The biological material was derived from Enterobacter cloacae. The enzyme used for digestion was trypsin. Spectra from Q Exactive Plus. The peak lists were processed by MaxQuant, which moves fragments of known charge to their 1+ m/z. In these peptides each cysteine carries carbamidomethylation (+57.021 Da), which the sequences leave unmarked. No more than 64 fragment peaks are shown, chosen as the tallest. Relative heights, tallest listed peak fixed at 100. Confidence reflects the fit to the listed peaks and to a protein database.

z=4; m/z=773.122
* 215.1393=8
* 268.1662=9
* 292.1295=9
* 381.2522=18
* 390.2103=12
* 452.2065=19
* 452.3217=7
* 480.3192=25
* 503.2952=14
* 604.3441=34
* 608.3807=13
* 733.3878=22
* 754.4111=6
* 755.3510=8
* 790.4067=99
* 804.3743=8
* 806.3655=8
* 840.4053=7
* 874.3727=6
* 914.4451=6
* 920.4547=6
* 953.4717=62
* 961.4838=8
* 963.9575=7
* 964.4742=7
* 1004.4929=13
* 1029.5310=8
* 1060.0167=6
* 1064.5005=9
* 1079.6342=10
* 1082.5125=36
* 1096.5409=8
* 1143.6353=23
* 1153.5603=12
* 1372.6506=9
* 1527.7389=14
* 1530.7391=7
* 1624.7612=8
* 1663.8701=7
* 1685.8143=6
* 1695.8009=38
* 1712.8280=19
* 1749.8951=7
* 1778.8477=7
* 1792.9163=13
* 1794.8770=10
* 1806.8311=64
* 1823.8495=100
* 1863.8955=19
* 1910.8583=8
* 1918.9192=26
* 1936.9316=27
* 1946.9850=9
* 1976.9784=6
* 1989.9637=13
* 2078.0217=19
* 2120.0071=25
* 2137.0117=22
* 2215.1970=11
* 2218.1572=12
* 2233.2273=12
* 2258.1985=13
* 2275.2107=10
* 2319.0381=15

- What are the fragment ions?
  390.2103  y_3
503.2952  y_4
604.3441  y_5
733.3878  y_6
790.4067  y_7
953.4717  y_8
1082.5125  y_9
1153.5603  y_10
1029.5310  y_19++
452.2065  b_3
806.3655  b_7
1624.7612  b_15
1695.8009  b_16
1823.8495  b_17
1936.9316  b_18
1004.4929  b_19++
2137.0117  b_20
1064.5005  y_9-H2O
804.3743  b_15-NH3++
1806.8311  b_17-NH3
1918.9192  b_18-H2O
1989.9637  b_19-H2O
2120.0071  b_20-NH3
1060.0167  b_20-H2O++
215.1393  int TL

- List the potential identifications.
  QWHPADAPEVAGHLDAQLAEYGETLNTR
Assignment confidence: almost certain
Close rivals: -

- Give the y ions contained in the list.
  y3, y4, y5, y6, y7, y8, y9, y10 and y19.

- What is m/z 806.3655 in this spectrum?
  The identity of the m/z 806.3655 peak is b_7: the first 7 residues (QWHPADA), charge 1+.

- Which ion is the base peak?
  Identity of m/z 1823.8495: b_17 - the first 17 residues (QWHPADAPEVAGHLDAQ), charge 1+.

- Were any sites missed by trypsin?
  No.